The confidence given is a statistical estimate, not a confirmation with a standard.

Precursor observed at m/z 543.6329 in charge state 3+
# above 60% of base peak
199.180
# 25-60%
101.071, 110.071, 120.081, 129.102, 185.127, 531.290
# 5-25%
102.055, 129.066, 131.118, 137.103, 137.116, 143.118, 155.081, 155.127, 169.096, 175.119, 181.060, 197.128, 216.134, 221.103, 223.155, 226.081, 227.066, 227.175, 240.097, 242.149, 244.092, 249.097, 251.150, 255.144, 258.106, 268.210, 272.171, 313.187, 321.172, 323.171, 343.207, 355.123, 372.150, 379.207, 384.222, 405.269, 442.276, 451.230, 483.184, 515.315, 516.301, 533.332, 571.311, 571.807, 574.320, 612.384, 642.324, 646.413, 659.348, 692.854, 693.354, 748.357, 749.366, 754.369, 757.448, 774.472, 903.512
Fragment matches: 101.071 -> imm(Q) | 102.055 -> imm(E) | 110.071 -> imm(H) | 137.116 -> y1-H2O | 155.127 -> y1 | 199.180 -> a2 | 227.175 -> b2 | 268.210 -> y2 | 372.150 -> internal QDQ | 379.207 -> internal IQH | 405.269 -> y3 | 515.315 -> y4-H2O | 516.301 -> y4-NH3 | 533.332 -> y4 | 571.311 -> y9-H2O++ | 571.807 -> y9-NH3++ | 646.413 -> y5 | 692.854 -> y11-H2O++ | 693.354 -> y11-NH3++ | 757.448 -> y6-NH3 | 774.472 -> y6 | 903.512 -> y7
Leading candidate: LIQDQQEQIQHLK[Label:13C(6)15N(2)] (99%)
Modifications: a heavy SILAC label on K13
Elemental formula: C64[13C]6H117N19[15N]2O23
Intensity explained: 45%
Bond coverage: 8 of 12
From protein: DNA repair protein RAD50 (RAD50, Q92878)
Position in protein: 852-864
Protein's organism: Homo sapiens
Observed mass: 1627.877 Da

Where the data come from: The sample was prepared from Homo sapiens. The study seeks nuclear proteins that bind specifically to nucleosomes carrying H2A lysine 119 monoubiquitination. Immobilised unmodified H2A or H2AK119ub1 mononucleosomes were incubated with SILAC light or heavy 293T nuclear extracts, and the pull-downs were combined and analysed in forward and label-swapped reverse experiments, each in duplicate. The sample: strain: HEK293T; material: nuclear extract pull-down; extract: mononucleosome pull-down, in-gel digest; bait: H2AK119ub1 mononucleosome and unmodified H2A mononucleosome mixed. Digested with trypsin. These are HCD spectra acquired on Q Exactive.